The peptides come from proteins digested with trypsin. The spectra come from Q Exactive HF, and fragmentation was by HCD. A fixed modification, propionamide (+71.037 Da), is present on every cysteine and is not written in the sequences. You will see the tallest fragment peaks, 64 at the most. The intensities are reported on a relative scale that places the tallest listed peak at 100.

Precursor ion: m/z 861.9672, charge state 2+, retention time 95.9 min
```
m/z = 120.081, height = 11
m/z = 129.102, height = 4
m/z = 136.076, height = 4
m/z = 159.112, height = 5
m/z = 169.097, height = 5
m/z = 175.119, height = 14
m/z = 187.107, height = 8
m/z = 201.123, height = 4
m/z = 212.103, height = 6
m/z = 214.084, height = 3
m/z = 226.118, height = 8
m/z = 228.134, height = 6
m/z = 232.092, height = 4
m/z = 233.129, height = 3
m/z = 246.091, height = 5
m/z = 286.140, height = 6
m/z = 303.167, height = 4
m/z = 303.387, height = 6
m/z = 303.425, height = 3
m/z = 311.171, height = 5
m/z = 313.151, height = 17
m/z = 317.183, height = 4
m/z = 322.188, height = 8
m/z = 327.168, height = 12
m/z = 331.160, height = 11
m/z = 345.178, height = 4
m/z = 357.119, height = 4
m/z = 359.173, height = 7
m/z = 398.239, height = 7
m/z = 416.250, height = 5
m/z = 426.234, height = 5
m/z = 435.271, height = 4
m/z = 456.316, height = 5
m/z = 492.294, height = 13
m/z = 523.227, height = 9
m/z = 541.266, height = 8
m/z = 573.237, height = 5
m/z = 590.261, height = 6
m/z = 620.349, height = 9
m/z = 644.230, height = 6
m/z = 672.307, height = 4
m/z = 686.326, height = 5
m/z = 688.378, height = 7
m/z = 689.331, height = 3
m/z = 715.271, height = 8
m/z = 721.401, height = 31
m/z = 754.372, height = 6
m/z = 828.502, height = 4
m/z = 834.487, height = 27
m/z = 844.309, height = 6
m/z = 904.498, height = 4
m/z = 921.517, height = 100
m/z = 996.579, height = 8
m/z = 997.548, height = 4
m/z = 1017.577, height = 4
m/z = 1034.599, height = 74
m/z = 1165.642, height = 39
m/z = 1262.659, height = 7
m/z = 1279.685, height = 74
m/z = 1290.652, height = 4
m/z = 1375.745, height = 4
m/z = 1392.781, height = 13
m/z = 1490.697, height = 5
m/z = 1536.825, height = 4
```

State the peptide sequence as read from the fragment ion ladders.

With m/z 861.9672 and charge 2+, the precursor has a neutral mass of 1721.920 Da.

Series: y; read from: C-terminus; start: water plus a proton (19.018):
y1 175.119: +156.101 = R
y2 322.188: +147.069 = F
y3 435.271: +113.083 = L/I
y4 492.294: +57.023 = G
y5 620.349: +128.055 = Q
y6 721.401: +101.052 = T
y7 834.487: +113.086 = L/I
y8 921.517: +87.030 = S
y9 1034.599: +113.082 = L/I
y10 1165.642: +131.043 = M
y11 1279.685: +114.043 = N
y12 1392.781: +113.096 = L/I
y14 1536.825: +144.044 = a gap consistent with G + S
Taking the last y ion from MH+ leaves 186.10 = a gap consistent with S + V

b fragments, read from the N-terminus, starting with one proton (1.007):
b2 187.107: +186.100 = a gap consistent with S + V
b4 331.160: +144.053 = a gap consistent with G + S
b? 689.331: +358.171 = an unread stretch

These singly charged ions give only part of the sequence: (186.100 Da)(144.053 Da)LNMLSLTQGLFR. I and L are not distinguished.

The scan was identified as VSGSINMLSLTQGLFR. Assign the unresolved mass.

186.100: VS, 186.100 by calculation
144.053: GS, 144.053 by calculation
The peptide's calculated mass is 1721.913 Da.

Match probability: 99%
Fragment ions: 120.081 is Imm-F | 159.112 is a(2) | 169.097 is b(2)-H2O | 175.119 is y(1) | 187.107 is b(2) | 201.123 is internal SI | 214.084 is internal SGS-H2O | 226.118 is b(3)-H2O | 228.134 is internal IN | 232.092 is internal SGS | 246.091 is internal NM | 303.167 is a(4) | 313.151 is b(4)-H2O | 322.188 is y(2) | 331.160 is b(4) | 345.178 is internal SGSI | 359.173 is internal INM | 426.234 is b(5)-H2O | 435.271 is y(3) | 492.294 is y(4) | 541.266 is b(6)-NH3 | 620.349 is y(5) | 672.307 is b(7)-NH3 | 688.378 is y(12)-NH3++ | 689.331 is b(7) | 721.401 is y(6) | 834.487 is y(7) | 904.498 is y(8)-NH3 | 921.517 is y(8) | 1017.577 is y(9)-NH3 | 1034.599 is y(9) | 1165.642 is y(10) | 1262.659 is y(11)-NH3 | 1279.685 is y(11) | 1375.745 is y(12)-NH3 | 1392.781 is y(12) | 1536.825 is y(14)